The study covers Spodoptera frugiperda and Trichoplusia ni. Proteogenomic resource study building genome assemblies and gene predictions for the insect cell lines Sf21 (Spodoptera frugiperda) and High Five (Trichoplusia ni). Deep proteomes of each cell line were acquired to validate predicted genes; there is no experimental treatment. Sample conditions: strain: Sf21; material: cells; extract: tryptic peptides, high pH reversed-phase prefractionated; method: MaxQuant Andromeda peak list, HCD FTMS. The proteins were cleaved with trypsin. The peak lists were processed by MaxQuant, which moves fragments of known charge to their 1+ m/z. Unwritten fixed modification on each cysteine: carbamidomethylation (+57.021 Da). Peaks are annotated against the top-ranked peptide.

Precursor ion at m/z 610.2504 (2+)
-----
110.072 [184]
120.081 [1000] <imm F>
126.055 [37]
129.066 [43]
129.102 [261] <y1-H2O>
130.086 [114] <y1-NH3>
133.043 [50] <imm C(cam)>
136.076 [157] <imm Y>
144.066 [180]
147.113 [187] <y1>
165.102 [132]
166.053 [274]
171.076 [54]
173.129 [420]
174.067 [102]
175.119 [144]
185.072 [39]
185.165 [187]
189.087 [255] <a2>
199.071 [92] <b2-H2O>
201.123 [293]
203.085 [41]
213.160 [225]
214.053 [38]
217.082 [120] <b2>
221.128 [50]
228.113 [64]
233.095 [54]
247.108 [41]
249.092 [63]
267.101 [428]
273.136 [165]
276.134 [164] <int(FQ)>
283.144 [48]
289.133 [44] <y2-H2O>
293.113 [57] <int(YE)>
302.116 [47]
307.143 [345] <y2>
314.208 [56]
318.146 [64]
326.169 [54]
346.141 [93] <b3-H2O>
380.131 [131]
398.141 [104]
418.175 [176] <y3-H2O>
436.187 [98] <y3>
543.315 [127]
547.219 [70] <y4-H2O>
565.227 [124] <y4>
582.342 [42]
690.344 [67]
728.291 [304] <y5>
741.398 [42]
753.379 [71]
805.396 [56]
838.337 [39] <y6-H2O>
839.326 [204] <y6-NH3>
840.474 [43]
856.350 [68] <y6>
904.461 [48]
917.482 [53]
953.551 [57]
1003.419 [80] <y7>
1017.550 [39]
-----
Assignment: DTFQYEECK
Chance of being right: 0.99
Modifications: only the fixed ones; Theoretical neutral mass: 1218.4863 Da; Error: -0.0 ppm; Intensity explained: 48%; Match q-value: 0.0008; Observed mass: 1218.486 Da; Residues the ladder does not order: D1-T2